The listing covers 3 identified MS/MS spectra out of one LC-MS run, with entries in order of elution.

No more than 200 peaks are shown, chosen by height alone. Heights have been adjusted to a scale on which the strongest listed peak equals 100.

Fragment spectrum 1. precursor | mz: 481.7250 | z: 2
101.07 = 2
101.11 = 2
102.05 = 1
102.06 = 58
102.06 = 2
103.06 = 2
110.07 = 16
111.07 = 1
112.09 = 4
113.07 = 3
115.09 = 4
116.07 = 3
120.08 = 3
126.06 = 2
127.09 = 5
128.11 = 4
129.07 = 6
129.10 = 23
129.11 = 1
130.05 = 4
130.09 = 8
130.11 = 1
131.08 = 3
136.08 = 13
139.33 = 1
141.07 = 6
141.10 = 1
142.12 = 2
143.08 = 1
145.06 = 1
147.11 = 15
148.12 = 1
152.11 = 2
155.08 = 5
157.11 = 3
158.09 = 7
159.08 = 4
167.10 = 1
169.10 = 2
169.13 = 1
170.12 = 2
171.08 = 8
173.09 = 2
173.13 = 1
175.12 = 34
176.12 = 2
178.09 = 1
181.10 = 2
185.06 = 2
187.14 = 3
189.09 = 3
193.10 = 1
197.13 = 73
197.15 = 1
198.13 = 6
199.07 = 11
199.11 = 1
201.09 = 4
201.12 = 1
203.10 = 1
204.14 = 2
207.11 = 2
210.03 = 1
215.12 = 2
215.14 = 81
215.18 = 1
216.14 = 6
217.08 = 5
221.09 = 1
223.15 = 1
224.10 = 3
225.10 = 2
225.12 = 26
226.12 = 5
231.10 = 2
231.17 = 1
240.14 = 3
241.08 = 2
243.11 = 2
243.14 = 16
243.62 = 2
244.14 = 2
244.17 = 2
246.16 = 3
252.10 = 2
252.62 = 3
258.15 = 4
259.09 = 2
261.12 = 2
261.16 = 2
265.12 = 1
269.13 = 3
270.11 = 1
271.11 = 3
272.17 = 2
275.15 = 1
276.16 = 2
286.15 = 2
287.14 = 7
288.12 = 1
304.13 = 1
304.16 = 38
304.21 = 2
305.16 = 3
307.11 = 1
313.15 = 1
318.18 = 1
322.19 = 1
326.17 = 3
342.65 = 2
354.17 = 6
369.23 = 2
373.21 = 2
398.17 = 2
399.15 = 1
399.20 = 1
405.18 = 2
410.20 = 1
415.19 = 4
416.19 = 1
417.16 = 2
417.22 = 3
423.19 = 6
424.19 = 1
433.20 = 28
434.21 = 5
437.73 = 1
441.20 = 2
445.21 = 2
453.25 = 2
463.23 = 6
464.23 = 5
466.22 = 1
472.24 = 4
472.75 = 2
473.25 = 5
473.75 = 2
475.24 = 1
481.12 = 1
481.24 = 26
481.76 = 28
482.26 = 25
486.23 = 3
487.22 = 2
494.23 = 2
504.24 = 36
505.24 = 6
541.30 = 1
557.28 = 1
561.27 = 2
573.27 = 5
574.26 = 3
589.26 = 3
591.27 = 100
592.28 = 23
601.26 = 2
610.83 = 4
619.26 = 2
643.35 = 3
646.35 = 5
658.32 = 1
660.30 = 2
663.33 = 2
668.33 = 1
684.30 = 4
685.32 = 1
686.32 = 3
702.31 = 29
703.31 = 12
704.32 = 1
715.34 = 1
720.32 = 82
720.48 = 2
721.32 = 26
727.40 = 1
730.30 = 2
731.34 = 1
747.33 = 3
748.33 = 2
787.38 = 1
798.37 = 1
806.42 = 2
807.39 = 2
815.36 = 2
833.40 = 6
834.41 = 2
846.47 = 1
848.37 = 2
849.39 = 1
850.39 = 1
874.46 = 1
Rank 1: ELESAEER (confidence 99%)
Protein's organism: Bombyx mori
Precursor neutral mass: 961.435 Da
Matched peaks:
ion	m/z
y5	591.27
y6	720.32
a2	215.14
a1	102.06
y2	304.16
y4	504.24
y1	175.12
y6-H2O	702.31
y3	433.20
b2-H2O	225.12
y6 iso1	721.32
y5 iso1	592.28
b2	243.14
y6-H2O iso1	703.31
int ES-H2O	199.07
y1-NH3	158.09
y2-NH3	287.14
b3-H2O	354.17
y7	833.40
y4 iso1	505.24
int SA-H2O	141.07
a2 iso1	216.14
y5-H2O	573.27
y3 iso1	434.21
int ES	217.08
y3-H2O	415.19
int SA	159.08
int AE	201.09
immonium R-NH3	112.09
y2 iso1	305.16
int ES-CO	189.09
y1-H2O	157.11
y4-H2O	486.23
y4^2	252.62
int SA-CO	131.08
int EE	259.09
y4-NH3	487.22
y4-H2O^2	243.62
b4-H2O	441.20
int AE-CO	173.09
y1 iso1	176.12
int EE-H2O	241.08
y2-H2O	286.15
a1 iso1	103.06
int EE-CO	231.10
b2 iso1	244.14
int ESA	288.12
int ESA-H2O	270.11
y6-H2O iso2	704.32

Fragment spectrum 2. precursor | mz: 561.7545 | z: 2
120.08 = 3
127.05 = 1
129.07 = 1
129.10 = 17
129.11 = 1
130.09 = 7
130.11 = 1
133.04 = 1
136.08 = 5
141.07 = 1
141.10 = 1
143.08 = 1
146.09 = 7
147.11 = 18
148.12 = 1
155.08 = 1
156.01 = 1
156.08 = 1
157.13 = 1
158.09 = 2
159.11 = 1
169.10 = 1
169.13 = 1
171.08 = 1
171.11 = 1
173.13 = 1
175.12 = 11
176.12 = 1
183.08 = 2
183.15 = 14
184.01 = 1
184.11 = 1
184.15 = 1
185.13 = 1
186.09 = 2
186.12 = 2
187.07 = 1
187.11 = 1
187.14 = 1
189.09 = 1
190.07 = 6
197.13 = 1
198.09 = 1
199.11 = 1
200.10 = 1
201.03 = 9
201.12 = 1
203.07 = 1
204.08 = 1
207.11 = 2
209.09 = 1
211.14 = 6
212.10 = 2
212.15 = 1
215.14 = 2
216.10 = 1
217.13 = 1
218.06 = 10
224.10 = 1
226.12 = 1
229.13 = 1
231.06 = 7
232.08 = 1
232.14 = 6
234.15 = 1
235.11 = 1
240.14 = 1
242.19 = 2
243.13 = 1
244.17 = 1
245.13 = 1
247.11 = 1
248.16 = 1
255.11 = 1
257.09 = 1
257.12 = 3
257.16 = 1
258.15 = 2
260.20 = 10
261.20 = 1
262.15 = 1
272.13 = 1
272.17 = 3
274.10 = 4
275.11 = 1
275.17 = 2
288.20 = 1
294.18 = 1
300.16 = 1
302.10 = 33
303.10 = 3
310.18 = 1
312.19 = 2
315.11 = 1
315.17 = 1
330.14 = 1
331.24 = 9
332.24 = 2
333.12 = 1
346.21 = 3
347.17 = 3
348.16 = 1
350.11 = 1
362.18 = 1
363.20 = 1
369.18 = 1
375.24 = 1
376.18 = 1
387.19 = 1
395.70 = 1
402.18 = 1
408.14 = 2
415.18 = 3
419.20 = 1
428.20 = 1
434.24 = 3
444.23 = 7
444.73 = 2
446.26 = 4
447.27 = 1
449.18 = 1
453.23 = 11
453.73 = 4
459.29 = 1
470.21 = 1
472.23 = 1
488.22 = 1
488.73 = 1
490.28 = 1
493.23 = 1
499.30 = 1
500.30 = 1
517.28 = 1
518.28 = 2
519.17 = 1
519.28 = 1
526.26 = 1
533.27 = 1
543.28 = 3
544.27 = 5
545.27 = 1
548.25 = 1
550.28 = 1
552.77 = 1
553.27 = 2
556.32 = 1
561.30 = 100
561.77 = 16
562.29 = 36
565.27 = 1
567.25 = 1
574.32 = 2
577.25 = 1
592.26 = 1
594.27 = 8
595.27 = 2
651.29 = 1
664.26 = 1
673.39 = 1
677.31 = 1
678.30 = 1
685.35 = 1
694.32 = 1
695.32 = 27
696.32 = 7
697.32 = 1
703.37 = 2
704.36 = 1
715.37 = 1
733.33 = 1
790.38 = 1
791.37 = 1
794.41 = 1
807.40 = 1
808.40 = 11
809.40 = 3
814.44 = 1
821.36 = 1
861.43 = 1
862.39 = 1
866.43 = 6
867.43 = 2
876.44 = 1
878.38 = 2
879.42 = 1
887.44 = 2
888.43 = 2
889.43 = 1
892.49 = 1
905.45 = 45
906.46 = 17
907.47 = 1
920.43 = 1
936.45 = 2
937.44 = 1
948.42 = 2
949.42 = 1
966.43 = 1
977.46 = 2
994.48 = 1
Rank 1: GC(cam)PLTC(cam)ATSR (confidence 99%)
Precursor neutral mass: 1121.494 Da
Matched peaks:
ion	m/z
y8	905.45
y6	695.32
y8 iso1	906.46
y8^2	453.23
y7	808.40
y1	175.12
b2	218.06
y5	594.27
y8-H2O^2	444.23
y6 iso1	696.32
a2	190.07
y8^2 iso1	453.73
y7 iso1	809.40
y4	434.24
y8-H2O	887.44
y8-H2O^2 iso1	444.73
y8-NH3	888.43
int PLT	312.19
y1-NH3	158.09
y5 iso1	595.27
y2-NH3	245.13
immonium C(cam)	133.04
y3	363.20
y7-H2O	790.38
y6^2	348.16
y2	262.15
y8-NH3 iso1	889.43
y6-H2O	677.31
y1 iso1	176.12
b3	315.11
y7-H2O^2	395.70
int PLT-H2O	294.18
int TC(cam)A	333.12
y7-NH3	791.37
b4	428.20
int C(cam)PLT	472.23
y6 iso2	697.32
immonium R	129.11
Probable co-eluting peptide: GKELEEFNR (2+, m/z 561.28): b2 186.12, b3 315.17, y4 565.27, y5 694.32, y6 807.40, y7 936.45

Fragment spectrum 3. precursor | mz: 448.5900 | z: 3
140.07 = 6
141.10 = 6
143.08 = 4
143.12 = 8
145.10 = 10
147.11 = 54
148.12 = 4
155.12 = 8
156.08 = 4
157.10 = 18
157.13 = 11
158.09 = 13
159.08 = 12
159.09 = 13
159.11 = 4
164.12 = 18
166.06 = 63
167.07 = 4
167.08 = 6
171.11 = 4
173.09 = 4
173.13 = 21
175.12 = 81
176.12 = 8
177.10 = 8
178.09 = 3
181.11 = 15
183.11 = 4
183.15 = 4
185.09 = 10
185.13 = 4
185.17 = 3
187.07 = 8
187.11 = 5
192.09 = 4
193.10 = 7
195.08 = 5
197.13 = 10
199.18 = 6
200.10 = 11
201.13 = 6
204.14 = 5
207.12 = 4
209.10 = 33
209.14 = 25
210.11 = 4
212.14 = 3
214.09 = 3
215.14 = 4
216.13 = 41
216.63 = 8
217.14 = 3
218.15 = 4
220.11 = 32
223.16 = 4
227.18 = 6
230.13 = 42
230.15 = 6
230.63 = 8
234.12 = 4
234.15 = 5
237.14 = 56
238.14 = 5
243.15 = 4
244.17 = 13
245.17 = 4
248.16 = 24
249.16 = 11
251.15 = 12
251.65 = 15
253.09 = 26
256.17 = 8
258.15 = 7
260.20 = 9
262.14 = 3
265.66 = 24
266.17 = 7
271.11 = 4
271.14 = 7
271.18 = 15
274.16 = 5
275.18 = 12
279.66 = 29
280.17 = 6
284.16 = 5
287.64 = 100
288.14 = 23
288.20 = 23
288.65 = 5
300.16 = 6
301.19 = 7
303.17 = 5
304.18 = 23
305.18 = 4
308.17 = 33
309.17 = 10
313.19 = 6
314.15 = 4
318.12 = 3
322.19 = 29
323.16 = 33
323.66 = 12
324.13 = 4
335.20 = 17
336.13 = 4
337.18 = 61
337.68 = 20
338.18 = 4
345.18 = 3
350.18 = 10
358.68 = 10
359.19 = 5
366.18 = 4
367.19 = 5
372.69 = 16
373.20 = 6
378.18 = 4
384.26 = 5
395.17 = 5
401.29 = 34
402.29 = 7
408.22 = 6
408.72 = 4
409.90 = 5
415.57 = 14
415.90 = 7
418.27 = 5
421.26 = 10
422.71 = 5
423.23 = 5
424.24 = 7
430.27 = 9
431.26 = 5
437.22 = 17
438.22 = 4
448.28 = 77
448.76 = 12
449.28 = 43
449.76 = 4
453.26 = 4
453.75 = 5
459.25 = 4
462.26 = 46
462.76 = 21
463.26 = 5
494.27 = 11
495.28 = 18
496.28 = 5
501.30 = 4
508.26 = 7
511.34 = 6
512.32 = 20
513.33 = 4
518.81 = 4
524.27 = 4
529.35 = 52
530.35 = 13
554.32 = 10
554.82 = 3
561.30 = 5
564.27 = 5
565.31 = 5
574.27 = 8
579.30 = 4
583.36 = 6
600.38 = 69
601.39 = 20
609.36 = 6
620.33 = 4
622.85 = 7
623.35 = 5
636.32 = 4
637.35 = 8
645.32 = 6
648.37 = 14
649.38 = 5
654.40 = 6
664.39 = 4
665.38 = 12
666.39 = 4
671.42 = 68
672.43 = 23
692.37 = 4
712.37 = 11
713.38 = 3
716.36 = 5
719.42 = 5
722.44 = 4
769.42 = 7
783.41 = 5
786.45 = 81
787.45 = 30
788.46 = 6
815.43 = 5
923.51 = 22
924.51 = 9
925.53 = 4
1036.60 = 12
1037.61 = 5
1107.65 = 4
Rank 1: VHALHDAAQLLR (confidence 99%)
Precursor neutral mass: 1342.748 Da
Matched peaks:
ion	m/z
y1	175.12
y7	786.45
y5	600.38
y6	671.42
b6^2	337.18
b2	237.14
y4	529.35
y8^2	462.26
y3	401.29
int HA	209.10
b3	308.17
y7 iso1	787.45
b5^2	279.66
int HAL	322.19
int HD	253.09
a2	209.14
y6 iso1	672.43
y2	288.20
y8	923.51
y8^2 iso1	462.76
b6^2 iso1	337.68
y5 iso1	601.39
y4-NH3	512.32
int ALHD	437.22
b7^2	372.69
y2-NH3	271.18
int HA-CO	181.11
y11^3	415.57
y1-NH3	158.09
y4 iso1	530.35
y9	1036.60
int LH	251.15
int DA-CO	159.08
int AL-CO	157.13
int AQ	200.10
b4	421.26
y10^2	554.32
y8 iso1	924.51
y1 iso1	176.12
int DA	187.07
y11^2	622.85
y3 iso1	402.29
y7-NH3	769.42
y11^3 iso1	415.90
int AAQ	271.14
int AQL	313.19
b7^2 iso1	373.20
b8^2	408.22
int LL	227.18
y4-H2O	511.34
int LL-CO	199.18
y7 iso2	788.46
y6-NH3	654.40
y11^2 iso1	623.35
y3-NH3	384.26
y9 iso1	1037.61
b2 iso1	238.14
y8^2 iso2	463.26
y8-H2O^2	453.26
b6^2 iso2	338.18
int LH-CO	223.16
int HDA	324.13
int LHD	366.18
y9^2	518.81
y4-NH3 iso1	513.33
int AL	185.13
int ALHD iso1	438.22
int HA iso1	210.11
int AA	143.08
y10^2 iso1	554.82

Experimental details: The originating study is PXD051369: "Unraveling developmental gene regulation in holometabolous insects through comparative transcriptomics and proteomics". The sample was taken from Bombyx mori. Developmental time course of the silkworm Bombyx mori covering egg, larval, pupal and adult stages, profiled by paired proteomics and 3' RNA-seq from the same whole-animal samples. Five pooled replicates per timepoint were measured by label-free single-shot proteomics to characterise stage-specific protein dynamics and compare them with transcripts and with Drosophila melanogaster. Conditions of this sample: material: whole animal; time: pupa, day 3 post-pupation; stage: pupa. Digestion of the proteins employed trypsin. Recorded with HCD fragmentation (instrument: Orbitrap Exploris 480).